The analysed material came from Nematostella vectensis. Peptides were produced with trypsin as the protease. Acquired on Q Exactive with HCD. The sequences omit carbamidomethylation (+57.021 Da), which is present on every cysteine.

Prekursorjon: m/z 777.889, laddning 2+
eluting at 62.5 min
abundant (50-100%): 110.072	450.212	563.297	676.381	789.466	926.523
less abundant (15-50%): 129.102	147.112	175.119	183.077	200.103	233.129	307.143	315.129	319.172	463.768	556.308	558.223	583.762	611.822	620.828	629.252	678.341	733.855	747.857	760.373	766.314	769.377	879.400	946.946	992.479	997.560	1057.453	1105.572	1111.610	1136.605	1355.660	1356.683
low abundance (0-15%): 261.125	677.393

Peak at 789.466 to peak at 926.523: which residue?
Subtraction gives 137.057, which matches the residue mass of histidine (H) (137.059).

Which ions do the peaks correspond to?
926.523 y8; 676.381 y6; 110.072 H immonium; 563.297 y5; 789.466 y7; 450.212 y4; 678.341 y12^2; 769.377 precursor-NH3^2; 997.560 y9; 200.103 b2; 319.172 y3; 879.400 b8; 1355.660 y12; 766.314 b7; 992.479 b9; 1111.610 y10; 315.129 b3; 175.119 y1; 558.223 b5; 611.822 y11-H2O^2; 463.768 y8^2; 620.828 y11^2; 183.077 b2-NH3; 1105.572 b10; 556.308 y10^2; 733.855 y13-NH3^2; 629.252 b6

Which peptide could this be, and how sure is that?
* AQDENAHLIIMGSR - 0.99

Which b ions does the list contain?
b2, b3, b5, b6, b7, b8, b9 and b10.